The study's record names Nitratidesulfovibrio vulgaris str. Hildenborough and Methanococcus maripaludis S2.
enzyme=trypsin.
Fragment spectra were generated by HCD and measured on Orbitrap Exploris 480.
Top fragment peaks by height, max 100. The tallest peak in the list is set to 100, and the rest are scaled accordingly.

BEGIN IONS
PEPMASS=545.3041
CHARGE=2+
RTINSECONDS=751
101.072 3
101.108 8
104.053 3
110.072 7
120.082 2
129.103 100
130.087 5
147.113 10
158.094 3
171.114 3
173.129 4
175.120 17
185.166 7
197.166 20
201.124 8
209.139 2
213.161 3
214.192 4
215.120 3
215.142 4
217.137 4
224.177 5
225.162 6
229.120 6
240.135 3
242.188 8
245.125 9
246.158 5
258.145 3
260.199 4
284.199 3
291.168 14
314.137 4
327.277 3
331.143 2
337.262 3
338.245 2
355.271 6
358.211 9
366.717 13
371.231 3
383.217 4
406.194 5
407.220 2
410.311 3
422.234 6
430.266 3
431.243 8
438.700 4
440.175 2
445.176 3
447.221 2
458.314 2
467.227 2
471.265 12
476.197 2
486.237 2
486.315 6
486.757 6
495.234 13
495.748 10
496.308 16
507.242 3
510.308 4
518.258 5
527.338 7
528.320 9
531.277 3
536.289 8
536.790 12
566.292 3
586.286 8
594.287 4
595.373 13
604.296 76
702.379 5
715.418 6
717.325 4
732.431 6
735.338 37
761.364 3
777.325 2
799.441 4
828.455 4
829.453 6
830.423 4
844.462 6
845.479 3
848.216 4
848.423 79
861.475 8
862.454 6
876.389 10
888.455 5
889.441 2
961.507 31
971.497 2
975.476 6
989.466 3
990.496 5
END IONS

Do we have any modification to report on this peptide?
No, there is none to report.

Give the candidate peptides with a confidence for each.
KIIMPTDGSK (99%)

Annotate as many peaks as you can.
a1+ = 101.108 | imm(M) = 104.053 | y1-H2O+ = 129.103 | y1-NH3+ = 130.087 | y1+ = 147.113 | a2+ = 214.192 | b2-H2O+ = 224.177 | b2-NH3+ = 225.162 | b2+ = 242.188 | y3+ = 291.168 | int PTD = 314.137 | a3+ = 327.277 | b3-H2O+ = 337.262 | b3-NH3+ = 338.245 | b3+ = 355.271 | y4+ = 406.194 | int MPTD = 445.176 | b4+ = 486.315 | y5+ = 507.242 | precursor-NH3++ = 536.790 | y6-H2O+ = 586.286 | y6+ = 604.296 | y7-H2O+ = 717.325 | y7+ = 735.338 | b7+ = 799.441 | y8+ = 848.423 | y9+ = 961.507

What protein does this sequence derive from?
Universal stress protein (Usp) (MMP0585, Q6LZN9, Methanococcus maripaludis), residues 5 to 14.

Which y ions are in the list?
y1, y3, y4, y5, y6, y7, y8 and y9.

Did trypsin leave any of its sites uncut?
After K1; 1 in total.

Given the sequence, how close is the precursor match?
theoretical_mz=545.3023; error=+3.4 ppm.